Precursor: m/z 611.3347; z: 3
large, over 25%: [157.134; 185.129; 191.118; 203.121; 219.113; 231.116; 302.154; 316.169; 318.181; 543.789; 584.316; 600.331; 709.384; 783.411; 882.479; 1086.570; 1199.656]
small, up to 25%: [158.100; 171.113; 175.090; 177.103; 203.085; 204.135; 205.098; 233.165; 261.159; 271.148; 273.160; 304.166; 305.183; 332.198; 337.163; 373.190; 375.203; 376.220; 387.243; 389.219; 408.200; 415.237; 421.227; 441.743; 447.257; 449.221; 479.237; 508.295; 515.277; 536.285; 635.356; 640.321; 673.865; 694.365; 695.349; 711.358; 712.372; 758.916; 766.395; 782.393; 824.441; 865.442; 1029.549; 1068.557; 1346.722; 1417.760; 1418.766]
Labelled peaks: a2 157.134 | internal VA 171.113 | internal AM-CO 175.090 | internal GF-CO 177.103 | b2 185.129 | internal AF-CO 191.118 | internal AM 203.085 | internal MV-CO 203.121 | y2 204.135 | internal GF 205.098 | internal AF 219.113 | internal MV 231.116 | internal FL-CO 233.165 | internal FL 261.159 | internal AMV 302.154 | internal GFV 304.166 | y3 305.183 | b3 316.169 | internal VAF 318.181 | internal AFL 332.198 | internal AQH 337.163 | internal AMVA 373.190 | internal GFVA 375.203 | y4 376.220 | a4 387.243 | internal AFLG 389.219 | internal AQHA 408.200 | b4 415.237 | y9++ 441.743 | y5 447.257 | internal MVAF 449.221 | y10++ 515.277 | y11++ 543.789 | y6 584.316 | y12++ 600.331 | y13++ 673.865 | y7-H2O 694.365 | y7-NH3 695.349 | y14++ 709.384 | y7 712.372 | y15++ 758.916 | y8 783.411 | y16++ 824.441 | y9 882.479 | y10 1029.549 | y11-H2O 1068.557 | y11 1086.570 | y12 1199.656 | y13 1346.722 | y14 1417.760 | y14 isotope 1418.766
Suggested sequence: LAMVAFLGFVAQHAATGK [99%]
PTMs: none
Elemental formula: C85H134N22O21S
Monoisotopic mass: 1830.9815 Da
Precursor mass error: +0.4 ppm
Share of listed intensity explained: 91%
Backbone bonds with an ion: 15 of 17
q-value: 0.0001
Precursor neutral mass: 1830.982 Da

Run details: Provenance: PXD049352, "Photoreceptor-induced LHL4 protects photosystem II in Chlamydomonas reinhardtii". organism=Chlamydomonas reinhardtii. Mildly lysed cells crosslinked with DMTMM, thylakoids purified and separated by BN-PAGE; LHL4 bands excised, re-crosslinked, in-gel digested; 180 min LC gradient, Orbitrap Exploris 480, stepped HCD, charge 3-8. The proteins underwent trypsin digestion. Analysis was carried out on Orbitrap Exploris 480.